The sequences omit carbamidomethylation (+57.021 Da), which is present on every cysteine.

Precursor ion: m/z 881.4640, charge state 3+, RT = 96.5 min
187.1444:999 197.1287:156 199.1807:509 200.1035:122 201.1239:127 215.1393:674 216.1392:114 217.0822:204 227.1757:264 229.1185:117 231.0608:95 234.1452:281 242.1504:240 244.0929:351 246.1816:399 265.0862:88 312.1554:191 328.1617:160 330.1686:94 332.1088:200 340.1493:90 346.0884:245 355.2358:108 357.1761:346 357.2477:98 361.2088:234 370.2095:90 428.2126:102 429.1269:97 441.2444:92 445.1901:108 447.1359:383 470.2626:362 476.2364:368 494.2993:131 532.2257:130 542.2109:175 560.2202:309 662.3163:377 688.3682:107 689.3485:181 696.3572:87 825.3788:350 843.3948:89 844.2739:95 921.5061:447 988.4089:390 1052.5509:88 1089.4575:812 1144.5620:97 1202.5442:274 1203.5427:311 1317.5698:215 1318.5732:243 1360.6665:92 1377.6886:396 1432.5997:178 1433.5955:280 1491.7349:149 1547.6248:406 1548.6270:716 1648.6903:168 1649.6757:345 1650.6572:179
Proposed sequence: ILQDIAQQLQNPNNMPKSDFLSK, probability 0.90
Mods: none
Theoretical neutral mass: 2641.3534 Da
Share of listed intensity explained: 26%
Bond coverage: 10 of 22
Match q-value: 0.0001
Neutral mass: 2641.370 Da
Stretches of unproven order: I5-Q10, P12-N14, P16-K17, S18-D19, F20-L21, S22-K23
Annotation: {"y(2)": 234.1452, "y(4)": 494.2993, "y(6)": 696.3572, "y(8)": 921.5061, "y(9)": 1052.5509, "y(12)": 1377.6886, "y(12)^2": 689.3485, "y(13)": 1491.7349, "y(20)^2": 1144.5620, "b(2)": 227.1757, "b(3)": 355.2358, "b(4)": 470.2626, "y(12)-NH3": 1360.6665, "a(2)": 199.1807, "int(AQQ)": 328.1617, "int(LQD)": 357.1761, "int(QQL)": 370.2095, "int(QDIA)": 428.2126, "int(IAQQ)": 441.2444, "int(PKSDFL)": 688.3682}

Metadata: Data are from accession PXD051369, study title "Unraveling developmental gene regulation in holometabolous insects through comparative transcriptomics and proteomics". The origin of the sample is Bombyx mori. Sample conditions: material: whole animal; time: egg, freshly laid (white); stage: egg. Proteins were subjected to digestion with trypsin. The instrument in this experiment was Orbitrap Exploris 480; ions were fragmented by HCD.